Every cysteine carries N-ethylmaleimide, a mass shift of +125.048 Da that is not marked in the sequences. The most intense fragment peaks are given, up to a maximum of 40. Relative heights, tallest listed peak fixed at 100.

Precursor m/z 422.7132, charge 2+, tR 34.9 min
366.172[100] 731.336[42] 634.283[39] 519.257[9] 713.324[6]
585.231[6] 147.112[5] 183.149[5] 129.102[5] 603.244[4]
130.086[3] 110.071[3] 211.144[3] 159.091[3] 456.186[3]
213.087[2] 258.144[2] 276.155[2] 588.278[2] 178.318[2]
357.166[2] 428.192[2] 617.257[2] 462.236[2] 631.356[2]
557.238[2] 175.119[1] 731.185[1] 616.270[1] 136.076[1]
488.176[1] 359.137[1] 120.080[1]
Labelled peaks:
| m/z | ion |
|---|---|
| 147.112 | y1 |
| 276.155 | y2 |
| 462.236 | y3 |
| 519.257 | y4 |
| 634.283 | y5 |
| 731.336 | y6 |
| 366.172 | y6++ |
| 211.144 | b2 |
| 129.102 | y1-H2O |
| 130.086 | y1-NH3 |
| 258.144 | y2-H2O |
| 616.270 | y5-H2O |
| 617.257 | y5-NH3 |
| 713.324 | y6-H2O |
| 357.166 | y6-H2O++ |
| 183.149 | a2 |
| 213.087 | int(PD) |
| 359.137 | int(DGW) |
| 456.186 | int(PDGW) |
| 488.176 | int(DGWE) |
| 585.231 | int(PDGWE) |
| 159.091 | immonium W |
ID: LPDGWEK
Confidence: 0.99
Alternative assignments: -
PTMs: none
Theoretical neutral mass: 843.4127 Da
Intensity explained: 92%
Backbone bonds with an ion: 6 of 6
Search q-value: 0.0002

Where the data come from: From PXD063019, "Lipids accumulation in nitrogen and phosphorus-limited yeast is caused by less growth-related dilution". Species listed for the study: Yarrowia lipolytica and Rhodotorula toruloides. Sample conditions: strain: IFO0880; material: cells; method: label-free data-dependent acquisition, Orbitrap Fusion Lumos. Protein cleavage by trypsin. Note that fragmentation was by HCD.